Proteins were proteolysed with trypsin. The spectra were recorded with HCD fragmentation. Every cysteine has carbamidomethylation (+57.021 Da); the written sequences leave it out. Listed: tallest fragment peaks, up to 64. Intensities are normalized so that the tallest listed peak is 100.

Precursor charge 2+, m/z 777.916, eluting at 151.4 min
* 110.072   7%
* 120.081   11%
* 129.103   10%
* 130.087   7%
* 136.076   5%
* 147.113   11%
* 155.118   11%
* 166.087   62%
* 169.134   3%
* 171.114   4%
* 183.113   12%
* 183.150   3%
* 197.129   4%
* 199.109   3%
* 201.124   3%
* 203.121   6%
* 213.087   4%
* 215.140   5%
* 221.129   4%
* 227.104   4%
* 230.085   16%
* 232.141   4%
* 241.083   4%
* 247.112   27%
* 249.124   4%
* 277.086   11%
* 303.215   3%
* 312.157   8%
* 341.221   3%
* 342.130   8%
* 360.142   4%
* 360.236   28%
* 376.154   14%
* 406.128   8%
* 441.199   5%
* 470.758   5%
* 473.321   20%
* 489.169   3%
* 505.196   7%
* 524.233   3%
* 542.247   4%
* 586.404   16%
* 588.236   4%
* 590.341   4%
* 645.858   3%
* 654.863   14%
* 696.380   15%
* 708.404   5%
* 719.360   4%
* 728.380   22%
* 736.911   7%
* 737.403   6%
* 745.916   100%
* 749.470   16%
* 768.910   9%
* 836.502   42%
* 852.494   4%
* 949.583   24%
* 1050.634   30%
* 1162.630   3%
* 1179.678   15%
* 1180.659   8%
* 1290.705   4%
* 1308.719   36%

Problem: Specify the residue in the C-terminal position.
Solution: Lysine [K].

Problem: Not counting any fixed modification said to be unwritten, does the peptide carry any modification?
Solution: Yep: oxidation on M2.

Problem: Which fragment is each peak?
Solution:
147.113 → y1 +K
303.215 → y2 +R
360.236 → y3 +G
473.321 → y4 +L
586.404 → y5 +L
749.470 → y6 +Y
836.502 → y7 +S
949.583 → y8 +L
1050.634 → y9 +T
1179.678 → y10 +E
590.341 → y10++
1308.719 → y11 +E
654.863 → y11++
728.380 → y12++ +M[+15.9949]
247.112 → b2 +VM[+15.9949]
376.154 → b3 +E
505.196 → b4 +E
129.103 → y1-H2O
130.087 → y1-NH3
1290.705 → y11-H2O
645.858 → y11-H2O++
696.380 → y12-CH4SO++
183.113 → b2-CH4SO
312.157 → b3-CH4SO
441.199 → b4-CH4SO
542.247 → b5-CH4SO
588.236 → b5-H2O
745.916 → precursor-CH4SO++
768.910 → precursor-H2O++
171.114 → internal LG
197.129 → internal TL-H2O
201.124 → internal LS
215.140 → internal TL
277.086 → internal M[+15.9949]E
342.130 → internal EET-H2O
360.142 → internal EET
406.128 → internal M[+15.9949]EE
136.076 → imm. Y

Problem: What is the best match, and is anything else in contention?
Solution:
1. VM[+15.9949]EETLSYLLGRK: secure, 99%

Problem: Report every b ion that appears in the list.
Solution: b2, b3 and b4.

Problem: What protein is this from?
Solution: Arginase-1 (ARG1, P05089), residues 211 to 223.

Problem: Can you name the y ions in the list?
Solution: y1, y2, y3, y4, y5, y6, y7, y8, y9, y10, y11 and y12.